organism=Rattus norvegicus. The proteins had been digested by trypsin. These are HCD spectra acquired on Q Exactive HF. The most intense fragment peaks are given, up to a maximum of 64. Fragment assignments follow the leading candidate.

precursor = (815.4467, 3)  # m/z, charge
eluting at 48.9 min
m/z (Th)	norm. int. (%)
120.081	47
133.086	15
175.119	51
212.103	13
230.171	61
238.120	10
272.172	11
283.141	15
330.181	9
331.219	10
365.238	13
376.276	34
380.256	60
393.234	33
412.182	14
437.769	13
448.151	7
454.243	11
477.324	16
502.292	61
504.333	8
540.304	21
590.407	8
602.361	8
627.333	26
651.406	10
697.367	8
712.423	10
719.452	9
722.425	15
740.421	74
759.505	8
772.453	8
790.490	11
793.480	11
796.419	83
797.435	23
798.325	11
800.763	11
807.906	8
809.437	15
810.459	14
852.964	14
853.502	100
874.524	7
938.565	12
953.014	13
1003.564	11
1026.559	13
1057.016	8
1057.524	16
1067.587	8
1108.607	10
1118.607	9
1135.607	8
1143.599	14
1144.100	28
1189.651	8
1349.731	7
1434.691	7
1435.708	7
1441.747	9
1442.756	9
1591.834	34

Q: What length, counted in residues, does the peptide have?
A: 17 residues in total.

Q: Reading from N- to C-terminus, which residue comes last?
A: That is arginine (R).

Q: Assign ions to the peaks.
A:
120.081  imm. F
175.119  y(1)+
230.171  intact tag
365.238  a(1)+
380.256  y(4)++
393.234  b(1)+
437.769  y(5)++
502.292  y(6)++
540.304  b(2)+
627.333  b(3)+
697.367  y(10)++
712.423  a(4)+
740.421  b(4)+
759.505  y(4)+
796.419  y(12)++
809.437  p-H2O+++
852.964  y(13)++
853.502  b(5)+
874.524  y(5)+
953.014  y(15)++
1003.564  y(6)+
1026.559  y(16)++
1118.607  y(7)+
1135.607  b(16)++
1189.651  y(8)+
1441.747  b(11)+
1442.756  b(11)+ M+1
1591.834  y(12)+

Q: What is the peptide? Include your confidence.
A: (tmt)-YFSLIPTGFADEDINK(tmt)R
Assignment confidence: almost certain

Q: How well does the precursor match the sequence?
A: Compared with the calculated m/z (815.4457), the error amounts to +1.2 ppm.

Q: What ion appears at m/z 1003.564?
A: The peak at m/z 1003.564 is assigned to y(6)+, which represents the last 6 residues (EDINKR), charge 1+.

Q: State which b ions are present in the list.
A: b1, b2, b3, b4, b5, b11 and b16.